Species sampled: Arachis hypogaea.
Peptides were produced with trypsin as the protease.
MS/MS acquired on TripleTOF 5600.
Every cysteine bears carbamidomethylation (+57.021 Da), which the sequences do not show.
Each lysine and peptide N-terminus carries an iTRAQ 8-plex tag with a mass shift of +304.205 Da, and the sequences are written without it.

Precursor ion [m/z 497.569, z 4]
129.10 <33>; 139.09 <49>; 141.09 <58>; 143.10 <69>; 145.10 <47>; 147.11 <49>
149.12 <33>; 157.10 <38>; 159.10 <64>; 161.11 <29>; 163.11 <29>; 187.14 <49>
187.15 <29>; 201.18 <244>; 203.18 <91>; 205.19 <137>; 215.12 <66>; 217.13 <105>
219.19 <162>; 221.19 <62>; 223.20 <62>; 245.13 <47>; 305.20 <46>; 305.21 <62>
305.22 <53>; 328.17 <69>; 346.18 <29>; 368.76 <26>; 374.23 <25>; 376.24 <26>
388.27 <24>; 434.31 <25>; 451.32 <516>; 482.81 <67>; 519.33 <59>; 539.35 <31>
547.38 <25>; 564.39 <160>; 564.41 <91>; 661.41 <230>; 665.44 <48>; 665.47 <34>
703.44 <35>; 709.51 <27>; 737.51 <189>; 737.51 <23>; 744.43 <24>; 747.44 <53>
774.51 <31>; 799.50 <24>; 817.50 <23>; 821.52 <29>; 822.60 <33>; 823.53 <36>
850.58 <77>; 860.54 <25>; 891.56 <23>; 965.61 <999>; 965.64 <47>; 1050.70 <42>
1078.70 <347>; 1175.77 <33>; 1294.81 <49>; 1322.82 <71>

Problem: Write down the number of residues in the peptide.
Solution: Residues: 9.

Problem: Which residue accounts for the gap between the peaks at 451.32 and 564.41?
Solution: gap=113.09; residue=leucine or isoleucine (L/I); residue mass=113.08

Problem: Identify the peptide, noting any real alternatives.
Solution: KLDLPFTLK
How sure: 0.99

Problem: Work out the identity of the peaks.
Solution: 451.32: y1 | 1078.70: b4 | 564.41: y2 | 850.58: b2 | 1322.82: b6 | 305.22: tag ion | 1294.81: a6 | 665.44: y3 | 965.64: b3 | 1050.70: a4 | 703.44: b7-H2O 2+ | 1175.77: b5 | 822.60: a2 | 709.51: a1 | 547.38: y2-NH3 | 434.31: y1-NH3 | 737.51: b1 | 891.56: y5-H2O